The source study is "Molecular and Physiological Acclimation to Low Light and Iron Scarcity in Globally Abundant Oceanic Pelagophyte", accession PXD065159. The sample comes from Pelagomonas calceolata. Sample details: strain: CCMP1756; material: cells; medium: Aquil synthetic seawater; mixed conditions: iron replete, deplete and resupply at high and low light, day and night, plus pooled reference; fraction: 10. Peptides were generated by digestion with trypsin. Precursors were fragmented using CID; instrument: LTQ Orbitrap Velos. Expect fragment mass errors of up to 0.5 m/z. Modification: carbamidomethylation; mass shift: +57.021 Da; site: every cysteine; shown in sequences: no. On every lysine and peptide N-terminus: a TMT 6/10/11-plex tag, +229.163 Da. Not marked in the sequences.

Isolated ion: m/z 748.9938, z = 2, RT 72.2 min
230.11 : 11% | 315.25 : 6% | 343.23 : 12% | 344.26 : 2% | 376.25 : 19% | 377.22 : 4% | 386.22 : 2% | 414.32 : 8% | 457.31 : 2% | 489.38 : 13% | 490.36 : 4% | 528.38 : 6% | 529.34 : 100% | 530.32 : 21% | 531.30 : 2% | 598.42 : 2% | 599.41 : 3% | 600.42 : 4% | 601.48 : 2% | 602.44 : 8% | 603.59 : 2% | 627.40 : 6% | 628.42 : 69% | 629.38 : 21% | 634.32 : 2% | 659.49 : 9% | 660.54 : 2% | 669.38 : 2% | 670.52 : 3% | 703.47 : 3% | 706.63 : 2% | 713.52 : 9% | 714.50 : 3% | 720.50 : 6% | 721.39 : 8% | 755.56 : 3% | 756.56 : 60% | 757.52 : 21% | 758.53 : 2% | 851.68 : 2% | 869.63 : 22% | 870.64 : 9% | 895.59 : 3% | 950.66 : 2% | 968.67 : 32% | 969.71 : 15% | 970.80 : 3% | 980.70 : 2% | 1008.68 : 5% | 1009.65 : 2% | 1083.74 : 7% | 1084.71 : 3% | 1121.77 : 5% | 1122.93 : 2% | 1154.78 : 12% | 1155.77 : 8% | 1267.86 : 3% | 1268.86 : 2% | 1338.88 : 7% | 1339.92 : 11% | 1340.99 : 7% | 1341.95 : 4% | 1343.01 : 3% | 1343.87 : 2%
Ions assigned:
mz,ion
315.25,a1
343.23,b1
376.25,y1
377.22,y1 isotope
414.32,b2
489.38,y2
490.36,y2 isotope
529.34,b3
530.32,b3 isotope
600.42,a4
602.44,y3
603.59,y3 isotope
628.42,b4
629.38,b4 isotope
659.49,y4
660.54,y4 isotope
713.52,a5
756.56,y5
757.52,y5 isotope
869.63,y6
870.64,y6 isotope
895.59,b7
968.67,y7
969.71,y7 isotope
1008.68,b8
1009.65,b8 isotope
1083.74,y8
1084.71,y8 isotope
1121.77,b9
1122.93,b9 isotope
1154.78,y9
1155.77,y9 isotope
Rank 1: IADVLPGLLK
Estimated probability: 0.99
PTMs: only the fixed ones
Chemical formula: C65[13C]8H127N13[15N]2O17
Theoretical neutral mass: 1495.9743 Da
Precursor error: -0.9 ppm
Intensity explained: 81%
Backbone bonds with an ion: 9 of 9
From protein: Uncharacterized protein (PECAL_2P17010, A0A8J2SLF8)
Residues: 56-65
Species: Pelagomonas calceolata